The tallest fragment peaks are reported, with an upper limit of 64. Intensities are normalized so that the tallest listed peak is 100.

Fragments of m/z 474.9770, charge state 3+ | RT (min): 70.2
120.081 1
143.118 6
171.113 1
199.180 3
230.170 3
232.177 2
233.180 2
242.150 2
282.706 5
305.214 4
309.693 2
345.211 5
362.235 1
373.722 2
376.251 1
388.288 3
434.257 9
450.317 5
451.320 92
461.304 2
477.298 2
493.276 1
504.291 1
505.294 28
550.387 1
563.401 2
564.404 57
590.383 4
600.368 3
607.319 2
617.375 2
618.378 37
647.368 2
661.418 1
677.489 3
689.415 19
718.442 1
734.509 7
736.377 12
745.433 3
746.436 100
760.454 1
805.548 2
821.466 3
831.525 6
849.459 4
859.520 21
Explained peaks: y1 +K[TMTpro] 451.320; y2 +L 564.404; y2^2 282.706; y3 +L 677.489; y4 +G 734.509; y5 +A 805.548; b1 +[TMTpro]-E 434.257; b2 +A 505.294; b3 +L 618.378; b4 +A 689.415; b5 +G 746.436; b6 +L 859.520; b3-18 600.368; a2 477.298; a3 590.383; a4 661.418; a5 718.442; a6 831.525; int GL-28 143.118; int GL 171.113; int LAG 242.150; cleaved tag 305.214
Peptide: [TMTpro]-EALAGLLK[TMTpro]
How sure: 0.99
PTMs: a TMTpro tag on the N-terminus and a TMTpro tag on K8
Formula: C53[13C]14H117N11[15N]4O17
Theoretical neutral mass: 1421.9103 Da
Precursor error: -0.8 ppm
Explained intensity: 86%
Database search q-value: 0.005
Order taken from the database: none

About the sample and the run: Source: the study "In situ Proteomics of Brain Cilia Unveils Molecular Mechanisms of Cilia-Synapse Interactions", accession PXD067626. Species: Mus musculus. Conditions of this sample: extract: streptavidin-enriched biotinylated proteins; fraction: fraction 9. Digest: trypsin. The fragmentation method was HCD.